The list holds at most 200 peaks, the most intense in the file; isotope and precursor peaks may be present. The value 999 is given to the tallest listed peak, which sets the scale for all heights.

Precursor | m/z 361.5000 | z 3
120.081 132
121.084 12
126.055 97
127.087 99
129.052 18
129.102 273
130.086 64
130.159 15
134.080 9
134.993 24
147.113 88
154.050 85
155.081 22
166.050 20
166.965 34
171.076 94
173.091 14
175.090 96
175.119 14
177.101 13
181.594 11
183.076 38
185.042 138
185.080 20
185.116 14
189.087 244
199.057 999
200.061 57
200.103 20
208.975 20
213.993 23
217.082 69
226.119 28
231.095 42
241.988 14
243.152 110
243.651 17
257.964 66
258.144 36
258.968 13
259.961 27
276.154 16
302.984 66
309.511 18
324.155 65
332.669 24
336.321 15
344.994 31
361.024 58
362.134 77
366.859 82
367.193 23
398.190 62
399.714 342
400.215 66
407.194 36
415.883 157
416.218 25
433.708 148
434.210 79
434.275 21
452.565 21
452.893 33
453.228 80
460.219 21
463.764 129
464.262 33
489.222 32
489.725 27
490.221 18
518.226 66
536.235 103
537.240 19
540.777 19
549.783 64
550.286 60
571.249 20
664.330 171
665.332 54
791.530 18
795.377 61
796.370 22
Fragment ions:
- y1-H2O, 129.102
- a2, 189.087
- y5, 664.330
- y7++, 433.708
- y4, 536.235
- y1, 147.113
- y7++ isotope, 434.210
- b2, 217.082
- y4-H2O, 518.226
- y5-NH3++, 324.155
- y1-NH3, 130.086
- y6++, 398.190
- y6, 795.377
- y5 isotope, 665.332
- y3, 407.194
- y2-H2O, 258.144
- y8-H2O++, 489.222
- y8-H2O++ isotope, 489.725
- y5++, 332.669
- int(EAMK), 460.219
- y4 isotope, 537.240
- y2, 276.154
Candidate: SEAMKEMEK
Posterior probability: 99%
Modifications: none | Elemental formula: C43H75N11O17S2 | Intensity explained: 31% | Cleavages seen: 7 of 8 | From protein: Rho-associated protein kinase 2 (ROCK2, O75116) | Residues: 730-738 | Taxon: Homo sapiens | Measured neutral mass: 1081.478 Da | Residues the ladder does not order: S1-E2

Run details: Sample source (organism): Homo sapiens. Proteins were proteolysed with trypsin. Fragment ions were generated by HCD.